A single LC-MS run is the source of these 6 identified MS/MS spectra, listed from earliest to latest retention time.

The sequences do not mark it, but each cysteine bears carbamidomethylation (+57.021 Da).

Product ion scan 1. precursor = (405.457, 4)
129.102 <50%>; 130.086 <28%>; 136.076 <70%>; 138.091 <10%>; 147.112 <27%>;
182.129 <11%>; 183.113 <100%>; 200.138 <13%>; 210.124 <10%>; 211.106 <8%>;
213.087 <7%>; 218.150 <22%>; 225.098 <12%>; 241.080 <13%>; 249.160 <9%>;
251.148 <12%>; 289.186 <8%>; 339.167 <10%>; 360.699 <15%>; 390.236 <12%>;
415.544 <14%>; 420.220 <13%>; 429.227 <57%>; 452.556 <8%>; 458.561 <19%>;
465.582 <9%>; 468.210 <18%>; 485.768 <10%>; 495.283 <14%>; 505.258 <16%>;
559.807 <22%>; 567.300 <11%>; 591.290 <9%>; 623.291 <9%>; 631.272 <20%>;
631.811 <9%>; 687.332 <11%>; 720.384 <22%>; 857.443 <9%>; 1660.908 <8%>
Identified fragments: immonium Y = 136.08 | y8++ = 429.23 | y1-H2O = 129.10 | y1-NH3 = 130.09 | y1 = 147.11 | y2 = 218.15 | y7 = 720.38 | b5-H2O = 631.27 | b4-H2O = 468.21 | y5 = 505.26 | y7++ = 360.70 | y8-H2O++ = 420.22 | a2 = 200.14 | internal-LH = 251.15 | y4 = 390.24 | internal-HS = 225.10 | y12-H2O++ = 687.33 | y10++ = 567.30 | b2-H2O = 210.12 | y9++ = 485.77 | b3-H2O = 339.17 | y8 = 857.44 | y11++ = 631.81 | y3 = 289.19 | b2-NH3 = 211.11
Top hit: QVEEYLHSKDTAAK, near certain
Formula: C70H111N19O25 | Monoisotopic mass: 1617.7999 Da | Observed mass: 1617.799 Da | Residues the ladder does not order: Q1-E3, S8-K9

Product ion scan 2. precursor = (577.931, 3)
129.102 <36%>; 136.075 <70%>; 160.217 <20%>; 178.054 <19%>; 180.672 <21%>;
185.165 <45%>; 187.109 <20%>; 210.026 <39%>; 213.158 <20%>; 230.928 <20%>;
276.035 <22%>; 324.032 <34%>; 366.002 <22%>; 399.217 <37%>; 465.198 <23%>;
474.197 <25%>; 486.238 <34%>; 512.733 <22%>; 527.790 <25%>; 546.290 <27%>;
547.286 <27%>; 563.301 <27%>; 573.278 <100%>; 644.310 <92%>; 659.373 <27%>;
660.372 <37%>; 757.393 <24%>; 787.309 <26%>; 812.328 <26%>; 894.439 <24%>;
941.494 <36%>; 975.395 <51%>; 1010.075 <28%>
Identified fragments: y5 = 573.28 | y6 = 644.31 | immonium Y = 136.08 | b8 = 975.40 | y3 = 399.22 | y4 = 486.24 | internal-PHMEEY = 787.31 | b7 = 812.33 | y7 = 757.39
Top hit: TSPHMEEYLASSSHR, very likely
Formula: C72H110N22O26S | Monoisotopic mass: 1730.7682 Da | Observed mass: 1730.771 Da | Residues the ladder does not order: T1-E7, S13-R15

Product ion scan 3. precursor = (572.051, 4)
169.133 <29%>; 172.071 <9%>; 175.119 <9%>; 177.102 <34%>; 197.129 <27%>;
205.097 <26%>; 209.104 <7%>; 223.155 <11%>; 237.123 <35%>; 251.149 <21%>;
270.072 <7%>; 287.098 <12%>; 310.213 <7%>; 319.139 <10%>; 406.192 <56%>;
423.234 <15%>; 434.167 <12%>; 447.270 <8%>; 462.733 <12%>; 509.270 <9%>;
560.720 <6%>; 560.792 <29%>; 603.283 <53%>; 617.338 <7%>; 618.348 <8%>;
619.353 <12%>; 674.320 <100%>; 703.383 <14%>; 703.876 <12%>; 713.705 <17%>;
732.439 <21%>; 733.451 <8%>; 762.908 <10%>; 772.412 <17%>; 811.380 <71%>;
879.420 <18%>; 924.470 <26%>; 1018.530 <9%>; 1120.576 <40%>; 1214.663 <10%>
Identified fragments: y6 = 674.32 | y7 = 811.38 | y7++ = 406.19 | y5 = 603.28 | y10 = 1120.58 | a2 = 177.10 | y10++ = 560.79 | internal-PV-CO = 169.13 | internal-PV = 197.13 | b2 = 205.10 | y8 = 924.47 | internal-LH = 251.15 | internal-LHTA = 423.23 | y13++ = 703.38 | y8++ = 462.73 | b4 = 434.17 | internal-PVLHTA = 619.35 | internal-GND = 287.10 | internal-LH-CO = 223.16 | b3 = 319.14 | y14-H2O++ = 762.91 | y1 = 175.12 | internal-GN = 172.07 | internal-PVLH = 447.27 | internal-PVL = 310.21 | internal-HA = 209.10 | y11++ = 617.34
Top hit: FGNDPVLHTALPVIHAGQNER, near certain
Formula: C101H157N31O30 | Monoisotopic mass: 2284.1713 Da | Observed mass: 2284.175 Da | Residues the ladder does not order: F1-G2, P5-H8, T9-A10, P12-V13, G17-E20

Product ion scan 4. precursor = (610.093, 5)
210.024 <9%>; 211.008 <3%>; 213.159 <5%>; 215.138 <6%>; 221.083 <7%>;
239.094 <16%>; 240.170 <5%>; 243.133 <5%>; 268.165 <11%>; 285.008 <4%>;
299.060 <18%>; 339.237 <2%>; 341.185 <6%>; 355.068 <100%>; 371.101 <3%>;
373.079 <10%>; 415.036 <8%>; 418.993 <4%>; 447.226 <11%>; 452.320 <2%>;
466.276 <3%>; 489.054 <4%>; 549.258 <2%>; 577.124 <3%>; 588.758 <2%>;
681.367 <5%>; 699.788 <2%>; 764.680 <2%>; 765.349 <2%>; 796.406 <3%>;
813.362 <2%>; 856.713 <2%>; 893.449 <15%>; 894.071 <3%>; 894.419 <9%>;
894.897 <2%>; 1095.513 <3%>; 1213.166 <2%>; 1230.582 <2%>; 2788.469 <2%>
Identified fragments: y7 = 893.45 | y7++ = 447.23 | b3 = 268.17 | y5++ = 341.19 | y5 = 681.37 | a3 = 240.17 | y9 = 1095.51 | y3 = 466.28 | y22+++ = 894.07 | y20+++ = 813.36
Top hit: GPIVLEFDSYRYVGHSMSDPDSQYRK, very likely
Formula: C135H200N36O43S | Monoisotopic mass: 3045.4291 Da | Observed mass: 3045.429 Da | Residues the ladder does not order: G1-I3, L5-E6, F7-M17, S18-D19, P20-D21, S22-Q23, Y24-K26

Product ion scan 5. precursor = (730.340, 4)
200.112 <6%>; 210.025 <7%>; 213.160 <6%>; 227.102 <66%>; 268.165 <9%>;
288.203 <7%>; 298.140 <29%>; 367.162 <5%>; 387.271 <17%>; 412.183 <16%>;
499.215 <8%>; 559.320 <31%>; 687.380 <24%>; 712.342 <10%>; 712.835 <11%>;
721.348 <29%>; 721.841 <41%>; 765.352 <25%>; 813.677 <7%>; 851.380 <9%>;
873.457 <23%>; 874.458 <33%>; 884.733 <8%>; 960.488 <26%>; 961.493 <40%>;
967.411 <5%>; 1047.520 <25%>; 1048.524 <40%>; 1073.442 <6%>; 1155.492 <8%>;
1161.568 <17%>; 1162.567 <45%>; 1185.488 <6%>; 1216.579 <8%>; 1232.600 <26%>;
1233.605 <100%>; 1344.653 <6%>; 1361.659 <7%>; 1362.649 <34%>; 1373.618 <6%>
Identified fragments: y6 = 765.35 | b12-NH3++ = 712.34 | b3 = 268.17 | y21+++ = 851.38 | y19++ = 1155.49 | y20+++ = 813.68 | y18-NH3++ = 1073.44 | y10 = 1185.49 | y23-H2O++ = 1373.62 | y8 = 967.41
Top hit: GPIVLEFDSYRYVGHSMSDPDSQYR, very likely
Formula: C129H188N34O42S | Monoisotopic mass: 2917.3341 Da | Observed mass: 2917.331 Da | Residues the ladder does not order: G1-I3, F7-H15, S16-M17, S18-D19, P20-R25

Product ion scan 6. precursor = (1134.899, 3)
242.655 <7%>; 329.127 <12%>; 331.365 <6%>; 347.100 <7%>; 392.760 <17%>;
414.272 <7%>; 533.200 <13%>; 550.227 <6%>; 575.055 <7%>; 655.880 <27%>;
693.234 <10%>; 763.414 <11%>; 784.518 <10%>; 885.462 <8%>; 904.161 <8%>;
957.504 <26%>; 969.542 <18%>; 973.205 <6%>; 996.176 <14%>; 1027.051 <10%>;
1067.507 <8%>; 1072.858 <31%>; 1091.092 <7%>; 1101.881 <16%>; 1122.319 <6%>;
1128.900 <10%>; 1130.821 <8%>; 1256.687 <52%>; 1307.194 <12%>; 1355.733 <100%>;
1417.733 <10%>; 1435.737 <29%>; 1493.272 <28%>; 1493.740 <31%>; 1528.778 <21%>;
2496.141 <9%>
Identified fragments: y25++ = 1355.73 | y23++ = 1256.69 | y29+++ = 1072.86 | y26++ = 1435.74 | y27++ = 1493.27 | y12++ = 655.88 | y28++ = 1528.78 | y18++ = 969.54 | y7++ = 392.76 | b5 = 533.20 | y24++ = 1307.19 | b3-H2O = 329.13 | y14++ = 763.41 | precursor-H2O+++ = 1128.90 | y7 = 784.52 | b6 = 693.23 | y19++ = 1027.05 | internal-CAD = 347.10 | y20++ = 1091.09 | y4-NH3++ = 242.66
Top hit: VSCADCPTPYAKDLEVASQPQVSDVLAVARR, very likely
Formula: C144H236N42O49S2 | Monoisotopic mass: 3401.6708 Da | From protein: Pyruvate dehydrogenase E1 component subunit beta (C3747_20g79, A0A2V2XA32) | Observed mass: 3401.675 Da | Residues the ladder does not order: V1-S2, P9-A11, L14-A17, S18-Q19, P20-D24, V25-R31

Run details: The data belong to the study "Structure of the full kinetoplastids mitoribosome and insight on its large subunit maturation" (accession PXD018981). The study's record names Leishmania tarentolae and Trypanosoma cruzi cruzi. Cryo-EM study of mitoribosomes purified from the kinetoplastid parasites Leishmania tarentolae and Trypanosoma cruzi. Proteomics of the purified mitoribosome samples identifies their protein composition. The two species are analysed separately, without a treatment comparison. The digest was prepared with trypsin. The experiment used Q Exactive as its mass spectrometer.